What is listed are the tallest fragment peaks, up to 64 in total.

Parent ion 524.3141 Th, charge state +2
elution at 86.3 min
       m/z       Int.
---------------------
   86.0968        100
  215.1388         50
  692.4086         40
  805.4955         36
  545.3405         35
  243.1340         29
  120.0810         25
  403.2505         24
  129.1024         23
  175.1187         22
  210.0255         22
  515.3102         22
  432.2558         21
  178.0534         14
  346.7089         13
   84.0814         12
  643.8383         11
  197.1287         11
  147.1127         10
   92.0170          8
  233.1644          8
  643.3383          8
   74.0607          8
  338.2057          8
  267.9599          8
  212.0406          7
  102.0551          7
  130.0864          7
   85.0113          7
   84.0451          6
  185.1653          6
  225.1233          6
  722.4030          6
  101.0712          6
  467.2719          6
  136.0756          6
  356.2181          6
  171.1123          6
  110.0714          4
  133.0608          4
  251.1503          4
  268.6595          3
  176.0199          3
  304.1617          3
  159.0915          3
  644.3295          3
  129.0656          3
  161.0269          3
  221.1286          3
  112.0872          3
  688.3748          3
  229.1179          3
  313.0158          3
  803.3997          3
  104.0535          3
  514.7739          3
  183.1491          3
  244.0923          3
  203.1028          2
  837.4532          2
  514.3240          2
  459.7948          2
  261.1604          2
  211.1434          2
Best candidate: EILFIKER (0.99)
Formula: C49H82N12O13
Calculated monoisotopic mass: 1046.6124 Da
Error: +1.2 ppm
Explained intensity: 66%
Labelled peaks:
- y1, 175.12
- y2, 304.16
- y3, 432.26
- y4, 545.34
- y5, 692.41
- y5^2, 346.71
- y6, 805.50
- y6^2, 403.25
- y7^2, 459.79
- b2, 243.13
- b3, 356.22
- b2-H2O, 225.12
- b3-H2O, 338.21
- a1, 102.06
- a2, 215.14
- parent-H2O^2, 515.31
- internal LF-CO, 233.16
- internal LF, 261.16
- imm. E-H2O, 84.05
- imm. K-NH3, 84.08
- imm. L/I, 86.10
- imm. R-NH3, 112.09
- imm. F, 120.08

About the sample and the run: Sampled organism(s): Pseudomonas aeruginosa PAO1. Sample conditions: strain: PAO1; material: cell lysate; medium: iron-starvation medium. enzyme=trypsin. The measurements were made on Q Exactive.